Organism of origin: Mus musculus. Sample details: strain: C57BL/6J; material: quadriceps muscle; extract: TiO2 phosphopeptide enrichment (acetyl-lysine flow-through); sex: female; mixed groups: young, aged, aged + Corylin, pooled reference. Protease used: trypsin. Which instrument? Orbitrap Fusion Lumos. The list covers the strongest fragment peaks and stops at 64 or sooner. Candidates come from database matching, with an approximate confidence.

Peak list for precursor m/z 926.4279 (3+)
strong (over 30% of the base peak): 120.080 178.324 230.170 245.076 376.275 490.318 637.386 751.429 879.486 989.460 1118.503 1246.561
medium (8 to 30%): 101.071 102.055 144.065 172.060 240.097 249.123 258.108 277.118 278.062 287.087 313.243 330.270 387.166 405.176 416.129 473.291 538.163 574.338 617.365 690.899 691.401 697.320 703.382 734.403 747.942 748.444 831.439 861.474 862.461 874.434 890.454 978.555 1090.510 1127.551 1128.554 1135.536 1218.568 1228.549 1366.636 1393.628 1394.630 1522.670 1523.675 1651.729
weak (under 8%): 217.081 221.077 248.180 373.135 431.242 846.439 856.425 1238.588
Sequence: [TMT6plex]-ADETK[Succinyl]DEQFEQC[Methylthio]VQNFNK[TMT6plex] (strong)
Monoisotopic mass: 2776.2726 Da; Mass error: -3.9 ppm; Intensity explained: 79%; Backbone bonds with an ion: 13 of 17; Source protein: Myc box-dependent-interacting protein 1 (Bin1, O08539); Location: 36-53; Order not fixed by the main ion series: A1-K5
Assigned peaks:
* 101.071 = imm. Q
* 102.055 = imm. E
* 120.080 = imm. F
* 217.081 = DE-CO internal
* 230.170 = tag ion
* 240.097 = EQ-H2O internal
* 245.076 = DE internal
* 249.123 = FE-CO internal
* 258.108 = EQ internal
* 277.118 = FE internal
* 278.062 = QC[Methylthio] internal
* 373.135 = DEQ internal
* 376.275 = y1
* 387.166 = EQF-H2O internal
* 405.176 = EQF internal
* 473.291 = y2-NH3
* 490.318 = y2
* 637.386 = y3
* 697.320 = b9²⁺
* 734.403 = y4-NH3
* 751.429 = y4
* 846.439 = a5
* 856.425 = b5-H2O
* 862.461 = y5-NH3
* 874.434 = b5
* 879.486 = y5
* 978.555 = y6
* 989.460 = b6
* 1090.510 = a7
* 1118.503 = b7
* 1127.551 = y7
* 1128.554 = y7+i
* 1218.568 = a8
* 1228.549 = b8-H2O
* 1238.588 = y8-NH3
* 1246.561 = b8
* 1366.636 = y9-H2O
* 1393.628 = b9
* 1394.630 = b9+i
* 1522.670 = b10
* 1523.675 = b10+i